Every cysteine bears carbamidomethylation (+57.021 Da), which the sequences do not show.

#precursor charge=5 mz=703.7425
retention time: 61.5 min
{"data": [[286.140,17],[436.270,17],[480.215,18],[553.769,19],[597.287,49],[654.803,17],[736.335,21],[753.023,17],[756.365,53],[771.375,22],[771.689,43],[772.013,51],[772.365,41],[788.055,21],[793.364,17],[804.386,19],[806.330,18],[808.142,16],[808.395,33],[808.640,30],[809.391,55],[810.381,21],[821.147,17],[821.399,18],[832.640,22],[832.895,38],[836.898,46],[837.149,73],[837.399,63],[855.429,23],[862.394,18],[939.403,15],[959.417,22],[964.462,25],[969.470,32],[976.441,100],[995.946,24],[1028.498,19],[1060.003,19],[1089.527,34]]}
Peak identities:
- y4+, 480.215
- y6+, 756.365
- y7+, 855.429
- y8+, 969.470
- y9++, 553.769
- y10++, 597.287
- y11++, 654.803
- y12++, 736.335
- y13++, 793.364
- y15++, 939.403
- y16++, 995.946
- y17++, 1060.003
- y19+++, 771.689
- y20+++, 809.391
- b3+, 286.140
- b8+, 862.394
- b9+, 976.441
- b10+, 1089.527
- b9-NH3+, 959.417
- LGHK internal, 436.270
Candidate sequences:
1) GIDFKEDGNILGHKLEYNYN[+0.9840]SHNVYIM[+15.9949]ADK | high
Formula: C156H232N40O51S
Monoisotopic mass: 3513.6511 Da
Mass error: +7.1 ppm
Matched intensity: 50%
Bond coverage: 17 of 29
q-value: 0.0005
Precursor neutral mass: 3513.676 Da

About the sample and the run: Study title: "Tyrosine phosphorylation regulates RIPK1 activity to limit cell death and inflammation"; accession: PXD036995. The sample was taken from Homo sapiens. Recorded for this sample: strain: HEK293T; material: cells; genotype: overexpression of Flag-tagged human RIPK1; treatment: anti-Flag pull-down of Flag-RIPK1; extract: anti-Flag immunoprecipitate, in-gel tryptic digest. The digest was prepared with trypsin. Peptides were fragmented with HCD and the spectra were recorded on Orbitrap Fusion.